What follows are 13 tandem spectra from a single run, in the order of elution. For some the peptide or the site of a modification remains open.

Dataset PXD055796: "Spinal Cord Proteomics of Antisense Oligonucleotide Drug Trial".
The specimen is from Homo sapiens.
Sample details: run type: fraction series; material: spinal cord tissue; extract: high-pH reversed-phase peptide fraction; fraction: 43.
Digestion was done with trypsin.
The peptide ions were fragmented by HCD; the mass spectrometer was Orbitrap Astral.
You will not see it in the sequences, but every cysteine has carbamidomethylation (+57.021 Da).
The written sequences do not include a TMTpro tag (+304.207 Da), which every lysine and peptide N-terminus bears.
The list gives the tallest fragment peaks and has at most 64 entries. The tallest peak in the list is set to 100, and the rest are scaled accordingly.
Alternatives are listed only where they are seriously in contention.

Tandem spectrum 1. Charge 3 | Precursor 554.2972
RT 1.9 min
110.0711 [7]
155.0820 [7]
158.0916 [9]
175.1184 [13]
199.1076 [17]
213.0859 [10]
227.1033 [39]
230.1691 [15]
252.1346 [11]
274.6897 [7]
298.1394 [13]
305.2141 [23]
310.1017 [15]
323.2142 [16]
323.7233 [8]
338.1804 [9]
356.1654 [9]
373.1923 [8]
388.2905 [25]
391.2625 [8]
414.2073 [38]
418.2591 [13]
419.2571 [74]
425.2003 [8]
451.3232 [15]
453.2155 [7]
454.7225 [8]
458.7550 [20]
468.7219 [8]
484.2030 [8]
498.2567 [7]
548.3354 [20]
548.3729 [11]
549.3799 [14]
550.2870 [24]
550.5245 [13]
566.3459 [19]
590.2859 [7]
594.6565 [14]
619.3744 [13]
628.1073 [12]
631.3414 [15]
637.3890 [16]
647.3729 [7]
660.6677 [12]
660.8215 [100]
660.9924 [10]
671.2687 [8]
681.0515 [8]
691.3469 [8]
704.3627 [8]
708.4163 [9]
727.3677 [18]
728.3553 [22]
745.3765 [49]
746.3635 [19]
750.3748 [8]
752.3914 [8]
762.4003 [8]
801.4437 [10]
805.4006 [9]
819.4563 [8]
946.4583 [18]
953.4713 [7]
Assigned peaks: 451.3232 = y1 +K | 566.3459 = y2 +D | 637.3890 = y3 +A | 708.4163 = y4 +A | 819.4563 = y5 +E[Dehydrated] | 458.7550 = y6(2+) +P | 419.2571 = b1 +N | 631.3414 = b3 +PD | 745.3765 = b4 +N | 953.4713 = b6 +PE[Dehydrated] | 548.3354 = y2-18 | 619.3744 = y3-18 | 801.4437 = y5-18 | 727.3677 = b4-18 | 728.3553 = b4-17 | 391.2625 = a1 | 305.2141 = intact tag
Rank 1: NPDNPE[Dehydrated]AADK (0.85)

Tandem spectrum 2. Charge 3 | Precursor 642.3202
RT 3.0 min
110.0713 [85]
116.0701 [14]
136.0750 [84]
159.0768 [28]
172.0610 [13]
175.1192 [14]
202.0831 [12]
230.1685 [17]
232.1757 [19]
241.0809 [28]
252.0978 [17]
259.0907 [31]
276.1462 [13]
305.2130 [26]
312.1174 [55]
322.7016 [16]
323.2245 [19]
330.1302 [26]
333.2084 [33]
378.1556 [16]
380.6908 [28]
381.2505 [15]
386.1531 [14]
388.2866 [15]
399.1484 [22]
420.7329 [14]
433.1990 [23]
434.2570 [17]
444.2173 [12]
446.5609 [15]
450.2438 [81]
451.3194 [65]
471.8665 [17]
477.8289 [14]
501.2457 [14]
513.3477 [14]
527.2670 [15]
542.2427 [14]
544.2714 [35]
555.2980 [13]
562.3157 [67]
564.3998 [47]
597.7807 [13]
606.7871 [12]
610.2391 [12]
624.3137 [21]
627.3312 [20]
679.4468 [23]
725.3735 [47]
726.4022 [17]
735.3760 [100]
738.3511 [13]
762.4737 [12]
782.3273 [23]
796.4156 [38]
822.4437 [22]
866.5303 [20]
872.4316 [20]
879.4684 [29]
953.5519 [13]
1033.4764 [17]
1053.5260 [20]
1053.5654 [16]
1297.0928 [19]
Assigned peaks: 175.1192 = y1 +R | 450.2438 = y3 +FQ | 735.3760 = y6 +GLN[Deamidated] | 872.4316 = y7 +H | 501.2457 = y8(2+) +E | 434.2570 = b1 +E | 562.3157 = b2 +Q | 725.3735 = b3 +Y | 796.4156 = b4 +A | 1053.5260 = b6 +QE | 624.3137 = b8(2+) +HG | 738.3511 = b10(2+) +LN[Deamidated] | 110.0713 = imm(H) | 136.0750 = imm(Y) | 305.2130 = intact tag
Rank 1: EQYAQEHGLN[Deamidated]FQR (0.98)

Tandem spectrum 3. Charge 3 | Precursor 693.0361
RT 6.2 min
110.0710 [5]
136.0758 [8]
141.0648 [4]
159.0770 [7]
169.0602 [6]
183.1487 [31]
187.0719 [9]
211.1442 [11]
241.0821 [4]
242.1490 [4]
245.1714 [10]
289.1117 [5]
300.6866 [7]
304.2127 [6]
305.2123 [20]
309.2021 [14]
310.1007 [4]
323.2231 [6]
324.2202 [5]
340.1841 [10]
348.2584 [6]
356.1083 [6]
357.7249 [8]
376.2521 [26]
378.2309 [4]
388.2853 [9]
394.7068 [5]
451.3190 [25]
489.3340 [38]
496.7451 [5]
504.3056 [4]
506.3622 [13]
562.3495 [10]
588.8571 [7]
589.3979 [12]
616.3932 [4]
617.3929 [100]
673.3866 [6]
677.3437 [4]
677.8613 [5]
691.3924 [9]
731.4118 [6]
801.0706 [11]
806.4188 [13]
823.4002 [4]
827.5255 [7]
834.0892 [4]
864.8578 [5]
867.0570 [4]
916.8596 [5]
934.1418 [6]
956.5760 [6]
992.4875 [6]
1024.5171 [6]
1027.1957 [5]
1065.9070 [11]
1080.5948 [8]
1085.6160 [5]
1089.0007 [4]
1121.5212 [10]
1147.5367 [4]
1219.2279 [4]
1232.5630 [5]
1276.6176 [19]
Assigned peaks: 451.3190 = y1 +K | 562.3495 = y2 +E[Dehydrated] | 691.3924 = y3 +E | 806.4188 = y4 +D | 992.4875 = y6 +GE | 496.7451 = y6(2+) | 1121.5212 = y7 +E | 376.2521 = b1 +A | 489.3340 = b2 +L | 617.3929 = b3 +Q | 827.5255 = b5 +PL | 956.5760 = b6 +E | 1085.6160 = b7 +E | 673.3866 = y3-18 | 394.7068 = y4-18(2+) | 1232.5630 = y8-18 | 348.2584 = a1 | 589.3979 = a3 | 159.0770 = internal EG-28 | 169.0602 = internal EG-18 | 183.1487 = internal PL-28 | 187.0719 = internal EG | 211.1442 = internal PL | 241.0821 = internal EE[Dehydrated] | 242.1490 = internal LQ | 340.1841 = internal PLE | 356.1083 = internal DEE[Dehydrated] | 305.2123 = intact tag
Rank 1: ALQPLEEGEDEE[Dehydrated]K (0.70); alternatively ALQPLEEGEDE[Dehydrated]EK (0.20)
These differ only in where the modification sits.

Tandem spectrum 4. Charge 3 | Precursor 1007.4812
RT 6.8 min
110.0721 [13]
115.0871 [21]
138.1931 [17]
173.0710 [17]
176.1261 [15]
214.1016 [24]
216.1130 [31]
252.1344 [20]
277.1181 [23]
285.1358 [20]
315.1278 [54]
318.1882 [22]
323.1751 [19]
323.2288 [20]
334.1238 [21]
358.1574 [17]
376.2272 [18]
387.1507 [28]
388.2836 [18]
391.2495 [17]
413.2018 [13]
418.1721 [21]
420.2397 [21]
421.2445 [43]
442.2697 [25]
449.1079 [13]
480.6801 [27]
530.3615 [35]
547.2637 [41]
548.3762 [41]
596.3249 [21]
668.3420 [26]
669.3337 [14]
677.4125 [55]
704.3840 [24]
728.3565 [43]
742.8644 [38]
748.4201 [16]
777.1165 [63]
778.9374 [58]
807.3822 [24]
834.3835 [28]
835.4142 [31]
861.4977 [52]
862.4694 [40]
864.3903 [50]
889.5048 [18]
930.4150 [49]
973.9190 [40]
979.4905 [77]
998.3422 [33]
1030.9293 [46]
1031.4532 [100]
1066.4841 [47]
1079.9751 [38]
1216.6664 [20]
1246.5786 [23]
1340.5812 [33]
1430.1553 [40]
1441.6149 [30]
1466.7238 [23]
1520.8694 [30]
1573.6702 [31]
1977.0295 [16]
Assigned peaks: 548.3762 = y2 +PK | 677.4125 = y3 +E | 861.4977 = y5 +PS | 420.2397 = b1 +D | 862.4694 = b5 | 864.3903 = b12(2+) | 1079.9751 = b16(2+) | 530.3615 = y2-18
Rank 1: DSAQRDDMIFEDCGDVPSEPK as its M+1 isotope (0.75)

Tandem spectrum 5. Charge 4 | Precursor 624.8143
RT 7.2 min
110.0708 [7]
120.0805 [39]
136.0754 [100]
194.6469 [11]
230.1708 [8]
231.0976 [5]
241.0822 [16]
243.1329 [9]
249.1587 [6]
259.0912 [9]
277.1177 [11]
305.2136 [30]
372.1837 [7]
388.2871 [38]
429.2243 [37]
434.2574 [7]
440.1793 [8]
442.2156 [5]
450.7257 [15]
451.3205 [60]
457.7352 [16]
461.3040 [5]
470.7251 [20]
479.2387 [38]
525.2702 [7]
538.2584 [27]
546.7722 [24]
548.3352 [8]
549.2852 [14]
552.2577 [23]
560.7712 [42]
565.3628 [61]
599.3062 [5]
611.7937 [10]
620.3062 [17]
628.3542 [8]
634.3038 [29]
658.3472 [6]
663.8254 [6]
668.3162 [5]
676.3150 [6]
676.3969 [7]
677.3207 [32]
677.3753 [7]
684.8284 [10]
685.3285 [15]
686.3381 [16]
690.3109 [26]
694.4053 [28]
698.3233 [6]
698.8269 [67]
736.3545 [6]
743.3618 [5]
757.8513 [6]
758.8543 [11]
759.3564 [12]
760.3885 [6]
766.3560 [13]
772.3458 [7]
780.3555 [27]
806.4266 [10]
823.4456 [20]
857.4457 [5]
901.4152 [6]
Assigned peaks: 451.3205 = y1 +K | 565.3628 = y2 +N | 694.4053 = y3 +E | 823.4456 = y4 +E | 434.2574 = b1 +E | 549.2852 = b2 +D | 686.3381 = b3 +H | 743.3618 = b4 +G | 372.1837 = b4(2+) | 698.3233 = b9(2+) | 548.3352 = y2-17 | 676.3969 = y3-18 | 677.3753 = y3-17 | 806.4266 = y4-17 | 658.3472 = a3 | 440.1793 = internal YFE | 110.0708 = imm(H) | 120.0805 = imm(F) | 136.0754 = imm(Y) | 305.2136 = intact tag | 698.8269 = b9(2+) 13C
Rank 1: EDHGRGYFEYIEENK as its M+2 isotope (0.90)

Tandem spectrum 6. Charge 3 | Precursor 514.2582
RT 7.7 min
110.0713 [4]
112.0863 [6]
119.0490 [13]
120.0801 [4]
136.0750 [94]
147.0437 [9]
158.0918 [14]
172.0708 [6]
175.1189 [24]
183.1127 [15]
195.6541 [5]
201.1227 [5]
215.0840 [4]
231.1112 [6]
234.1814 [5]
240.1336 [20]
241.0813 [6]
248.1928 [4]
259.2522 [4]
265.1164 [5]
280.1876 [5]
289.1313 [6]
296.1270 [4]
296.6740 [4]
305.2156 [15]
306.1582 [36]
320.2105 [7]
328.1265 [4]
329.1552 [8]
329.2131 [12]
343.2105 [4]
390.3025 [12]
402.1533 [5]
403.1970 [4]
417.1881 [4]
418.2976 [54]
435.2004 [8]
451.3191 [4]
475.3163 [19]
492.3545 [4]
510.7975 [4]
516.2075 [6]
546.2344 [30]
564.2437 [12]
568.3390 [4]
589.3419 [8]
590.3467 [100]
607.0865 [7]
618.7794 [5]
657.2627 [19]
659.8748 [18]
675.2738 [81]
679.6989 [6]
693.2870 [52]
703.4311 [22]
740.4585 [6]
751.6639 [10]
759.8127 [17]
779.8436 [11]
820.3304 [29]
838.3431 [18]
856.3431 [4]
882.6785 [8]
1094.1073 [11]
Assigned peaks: 175.1189 = y1 +R | 306.1582 = y2 +M | 435.2004 = y3 +E | 564.2437 = y4 +E | 675.2738 = y5 +E[Dehydrated] | 838.3431 = y6 +Y | 418.2976 = b1 +L | 475.3163 = b2 +G | 590.3467 = b3 +D | 703.4311 = b4 +L | 158.0918 = y1-17 | 289.1313 = y2-17 | 417.1881 = y3-18 | 546.2344 = y4-18 | 657.2627 = y5-18 | 820.3304 = y6-18 | 390.3025 = a1 | 241.0813 = internal E[Dehydrated]E | 112.0863 = imm(R-17) | 136.0750 = imm(Y) | 305.2156 = intact tag
Rank 1: LGDLYE[Dehydrated]EEMR (0.80); alternatively LGDLYEE[Dehydrated]EMR (0.05)
These differ only in where the modification sits.

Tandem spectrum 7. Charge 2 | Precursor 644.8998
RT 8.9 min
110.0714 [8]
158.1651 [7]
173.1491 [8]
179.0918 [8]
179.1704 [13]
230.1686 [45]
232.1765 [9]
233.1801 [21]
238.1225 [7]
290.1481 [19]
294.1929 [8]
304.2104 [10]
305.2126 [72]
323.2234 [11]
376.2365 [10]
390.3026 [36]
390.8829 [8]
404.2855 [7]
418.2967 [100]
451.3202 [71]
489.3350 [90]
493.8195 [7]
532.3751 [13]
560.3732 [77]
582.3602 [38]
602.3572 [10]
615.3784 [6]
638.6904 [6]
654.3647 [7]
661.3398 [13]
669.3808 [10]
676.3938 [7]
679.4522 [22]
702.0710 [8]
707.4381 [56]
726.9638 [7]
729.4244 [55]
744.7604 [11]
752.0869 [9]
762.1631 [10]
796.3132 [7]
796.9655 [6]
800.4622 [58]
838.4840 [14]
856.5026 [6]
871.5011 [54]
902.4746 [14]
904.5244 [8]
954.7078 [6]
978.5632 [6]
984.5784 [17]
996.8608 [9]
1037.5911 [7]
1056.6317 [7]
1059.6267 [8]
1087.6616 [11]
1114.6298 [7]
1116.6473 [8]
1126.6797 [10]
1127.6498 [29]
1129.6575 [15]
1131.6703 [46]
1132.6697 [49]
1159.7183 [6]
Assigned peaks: none made
Rank 1: unassigned

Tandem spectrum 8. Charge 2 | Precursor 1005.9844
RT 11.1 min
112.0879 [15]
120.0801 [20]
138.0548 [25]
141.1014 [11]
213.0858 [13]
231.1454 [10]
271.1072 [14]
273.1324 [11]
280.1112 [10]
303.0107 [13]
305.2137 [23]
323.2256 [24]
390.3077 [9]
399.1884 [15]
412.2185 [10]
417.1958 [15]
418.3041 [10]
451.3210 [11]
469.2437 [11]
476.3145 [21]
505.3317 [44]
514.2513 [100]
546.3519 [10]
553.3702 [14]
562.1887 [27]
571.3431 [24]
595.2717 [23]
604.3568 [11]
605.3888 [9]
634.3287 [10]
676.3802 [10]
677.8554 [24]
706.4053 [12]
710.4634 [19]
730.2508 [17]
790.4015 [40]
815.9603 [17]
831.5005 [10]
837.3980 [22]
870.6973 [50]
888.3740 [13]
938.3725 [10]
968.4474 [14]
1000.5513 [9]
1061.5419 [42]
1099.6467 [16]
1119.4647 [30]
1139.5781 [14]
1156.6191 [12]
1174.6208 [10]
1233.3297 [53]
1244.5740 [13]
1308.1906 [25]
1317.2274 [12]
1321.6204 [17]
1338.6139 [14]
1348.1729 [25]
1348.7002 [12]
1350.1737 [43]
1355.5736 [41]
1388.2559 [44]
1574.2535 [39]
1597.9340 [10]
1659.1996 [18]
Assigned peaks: 417.1958 = y4 | 514.2513 = y5 +P | 604.3568 = b3 +EGI | 831.5005 = b5 +LN | 1061.5419 = b7 +DD | 1174.6208 = b8 +I | 399.1884 = y4-18 | 1156.6191 = b8-18 | 305.2137 = intact tag
Rank 1: EGILNDDIYCPPETA (0.70)

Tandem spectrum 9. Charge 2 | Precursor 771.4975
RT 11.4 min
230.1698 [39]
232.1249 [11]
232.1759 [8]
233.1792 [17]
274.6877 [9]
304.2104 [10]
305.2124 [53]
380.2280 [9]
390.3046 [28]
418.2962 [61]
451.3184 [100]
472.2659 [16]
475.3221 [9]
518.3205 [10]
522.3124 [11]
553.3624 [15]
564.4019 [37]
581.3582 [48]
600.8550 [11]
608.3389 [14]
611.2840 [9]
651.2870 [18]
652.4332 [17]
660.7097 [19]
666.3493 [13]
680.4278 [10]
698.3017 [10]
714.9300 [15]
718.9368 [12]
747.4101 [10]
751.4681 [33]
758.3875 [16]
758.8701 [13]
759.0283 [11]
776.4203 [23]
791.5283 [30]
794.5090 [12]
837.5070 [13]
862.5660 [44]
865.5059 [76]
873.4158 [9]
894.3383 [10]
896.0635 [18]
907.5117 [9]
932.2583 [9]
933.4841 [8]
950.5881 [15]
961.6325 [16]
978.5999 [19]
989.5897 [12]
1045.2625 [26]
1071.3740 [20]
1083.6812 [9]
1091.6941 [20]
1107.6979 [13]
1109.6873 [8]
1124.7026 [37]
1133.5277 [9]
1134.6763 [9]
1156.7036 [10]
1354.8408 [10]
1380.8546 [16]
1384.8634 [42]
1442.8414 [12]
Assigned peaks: 451.3184 = y1 +K | 564.4019 = y2 +I | 791.5283 = y4 +NL | 862.5660 = y5 +A | 961.6325 = y6 +V | 1124.7026 = y7 +Y | 418.2962 = b1 +L | 581.3582 = b2 +Y | 680.4278 = b3 +V | 751.4681 = b4 +A | 865.5059 = b5 +N | 978.5999 = b6 +L | 390.3046 = a1 | 553.3624 = a2 | 652.4332 = a3 | 837.5070 = a5 | 305.2124 = intact tag
Rank 1: LYVANLIK (0.99)

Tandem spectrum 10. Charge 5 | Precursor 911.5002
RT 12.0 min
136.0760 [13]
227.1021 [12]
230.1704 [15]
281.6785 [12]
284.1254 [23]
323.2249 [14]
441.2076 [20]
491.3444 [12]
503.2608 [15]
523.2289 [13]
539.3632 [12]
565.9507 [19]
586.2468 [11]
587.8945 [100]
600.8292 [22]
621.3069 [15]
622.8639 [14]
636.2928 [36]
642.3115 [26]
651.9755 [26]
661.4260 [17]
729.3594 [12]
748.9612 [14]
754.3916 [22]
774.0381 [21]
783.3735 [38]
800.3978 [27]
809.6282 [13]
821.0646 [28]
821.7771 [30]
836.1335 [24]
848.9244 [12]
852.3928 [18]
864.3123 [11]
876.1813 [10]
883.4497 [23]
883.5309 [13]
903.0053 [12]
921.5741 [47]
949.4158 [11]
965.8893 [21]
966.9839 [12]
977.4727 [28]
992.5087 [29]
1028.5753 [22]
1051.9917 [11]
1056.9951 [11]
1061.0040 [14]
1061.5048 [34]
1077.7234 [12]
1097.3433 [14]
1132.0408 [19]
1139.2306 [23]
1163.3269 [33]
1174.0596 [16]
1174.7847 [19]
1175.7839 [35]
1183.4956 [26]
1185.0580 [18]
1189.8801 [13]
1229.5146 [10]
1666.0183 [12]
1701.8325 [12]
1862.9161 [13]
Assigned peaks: 1077.7234 = y4 | 539.3632 = y4(2+) | 1174.7847 = y5 +P | 587.8945 = y5(2+) | 661.4260 = y6(2+) +F | 600.8292 = b5(2+) | 565.9507 = b9(3+) | 1061.0040 = b13(2+) | 1174.0596 = b15(2+) +PE | 1051.9917 = b13-18(2+) | 1061.5048 = b13(2+) 13C | 1175.7839 = y5 13C
Rank 1: SCDKTHTCPPCPAPELLGGPSVFLFPPKPK as its M+2 isotope (0.60)

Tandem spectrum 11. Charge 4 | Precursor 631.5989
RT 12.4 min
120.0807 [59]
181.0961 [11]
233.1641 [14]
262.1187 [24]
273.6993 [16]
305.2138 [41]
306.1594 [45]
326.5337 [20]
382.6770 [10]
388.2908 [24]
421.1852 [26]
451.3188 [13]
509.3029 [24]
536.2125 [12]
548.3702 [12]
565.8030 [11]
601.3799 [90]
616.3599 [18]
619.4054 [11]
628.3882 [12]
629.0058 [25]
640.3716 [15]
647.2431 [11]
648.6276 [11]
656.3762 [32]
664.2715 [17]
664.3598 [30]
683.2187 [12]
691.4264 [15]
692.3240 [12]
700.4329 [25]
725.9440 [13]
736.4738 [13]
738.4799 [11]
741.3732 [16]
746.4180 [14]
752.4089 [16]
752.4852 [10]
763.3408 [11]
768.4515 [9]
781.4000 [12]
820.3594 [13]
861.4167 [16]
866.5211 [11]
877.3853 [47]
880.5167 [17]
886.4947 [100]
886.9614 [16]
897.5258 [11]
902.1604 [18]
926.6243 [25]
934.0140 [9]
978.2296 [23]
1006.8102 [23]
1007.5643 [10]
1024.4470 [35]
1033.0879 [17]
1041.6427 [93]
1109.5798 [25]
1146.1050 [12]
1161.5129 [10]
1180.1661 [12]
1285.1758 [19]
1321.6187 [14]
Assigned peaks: 306.1594 = y2 +MR | 421.1852 = y3 +D | 536.2125 = y4 +D | 664.2715 = y5 +Q | 763.3408 = y6 +V | 820.3594 = y7 +G | 877.3853 = y8 +G | 1024.4470 = y9 +F | 1321.6187 = y12 +PTV | 934.0140 = y14(2+) +IK | 509.3029 = b2 +GF | 656.3762 = b3 +F | 601.3799 = b5(2+) +IK | 700.4329 = b7(2+) +PT | 880.5167 = b11(2+) | 647.2431 = y5-17 | 691.4264 = b7-18(2+) | 262.1187 = internal FGG | 120.0807 = imm(F) | 305.2138 = intact tag
Rank 1: GFFIKPTVFGGVQDDMR as its M+1 isotope (0.99)

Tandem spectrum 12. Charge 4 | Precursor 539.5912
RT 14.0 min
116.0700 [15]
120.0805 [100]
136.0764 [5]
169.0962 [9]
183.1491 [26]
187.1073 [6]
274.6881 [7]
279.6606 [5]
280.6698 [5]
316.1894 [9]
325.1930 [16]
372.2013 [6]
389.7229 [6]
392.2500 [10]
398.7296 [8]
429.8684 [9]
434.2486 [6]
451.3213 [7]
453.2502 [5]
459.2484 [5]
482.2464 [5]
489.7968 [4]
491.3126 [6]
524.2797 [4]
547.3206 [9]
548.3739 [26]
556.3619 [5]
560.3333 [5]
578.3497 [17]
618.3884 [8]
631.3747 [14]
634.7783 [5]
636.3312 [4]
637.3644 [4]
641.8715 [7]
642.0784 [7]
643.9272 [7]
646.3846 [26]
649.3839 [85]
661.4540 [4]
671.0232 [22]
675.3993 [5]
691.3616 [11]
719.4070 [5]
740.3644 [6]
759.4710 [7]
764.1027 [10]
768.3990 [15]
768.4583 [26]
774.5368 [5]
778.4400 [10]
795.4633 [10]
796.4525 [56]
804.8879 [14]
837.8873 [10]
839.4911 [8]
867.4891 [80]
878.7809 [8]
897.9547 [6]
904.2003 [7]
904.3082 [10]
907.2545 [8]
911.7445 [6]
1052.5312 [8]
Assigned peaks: 451.3213 = y1 +K | 548.3739 = y2 +P | 274.6881 = y2(2+) | 661.4540 = y3 +L | 774.5368 = y4 +L | 547.3206 = b3 +QGG | 646.3846 = b4 +V | 759.4710 = b5 +L | 839.4911 = b6-17 | 618.3884 = a4
Rank 1: QGGVLPNIQAVLLPK (0.90)

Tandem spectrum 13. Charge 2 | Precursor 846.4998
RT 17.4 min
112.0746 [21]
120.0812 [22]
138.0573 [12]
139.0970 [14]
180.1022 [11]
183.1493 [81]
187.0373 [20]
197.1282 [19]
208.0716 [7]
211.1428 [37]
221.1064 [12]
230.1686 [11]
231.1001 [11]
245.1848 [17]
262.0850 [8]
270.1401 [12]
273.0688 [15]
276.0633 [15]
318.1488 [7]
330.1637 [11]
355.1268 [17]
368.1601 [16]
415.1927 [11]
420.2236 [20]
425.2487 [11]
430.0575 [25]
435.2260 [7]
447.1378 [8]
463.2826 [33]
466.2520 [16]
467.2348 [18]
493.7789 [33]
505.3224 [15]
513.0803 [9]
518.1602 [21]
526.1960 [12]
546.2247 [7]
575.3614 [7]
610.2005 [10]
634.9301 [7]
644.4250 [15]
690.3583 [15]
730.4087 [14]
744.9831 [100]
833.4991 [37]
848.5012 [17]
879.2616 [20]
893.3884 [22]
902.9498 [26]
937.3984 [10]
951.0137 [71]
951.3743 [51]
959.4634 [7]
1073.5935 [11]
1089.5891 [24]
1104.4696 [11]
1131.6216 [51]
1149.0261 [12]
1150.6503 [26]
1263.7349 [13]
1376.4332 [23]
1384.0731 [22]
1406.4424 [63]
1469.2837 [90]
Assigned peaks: 245.1848 = y2 +IL | 463.2826 = b2 +SA | 833.4991 = b6 | 1150.6503 = b9 +IM[Oxidation]G | 1263.7349 = b10 +L
Rank 1: SALASVIM[Oxidation]GLSPIL (0.30)